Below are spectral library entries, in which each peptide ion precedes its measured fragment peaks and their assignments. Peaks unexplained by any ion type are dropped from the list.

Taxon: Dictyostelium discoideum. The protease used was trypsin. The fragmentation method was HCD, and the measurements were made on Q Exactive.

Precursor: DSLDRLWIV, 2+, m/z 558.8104
886.442 [11] "b7"
858.448 [19] "a7"
700.363 [8] "b6"
587.273 [7] "b5"
203.067 [5] "b2"
175.072 [8] "a2"
159.092 [10] "immonium W"
118.087 [7] "y1"
86.097 [100] "immonium L/I"
Probability correct: 0.99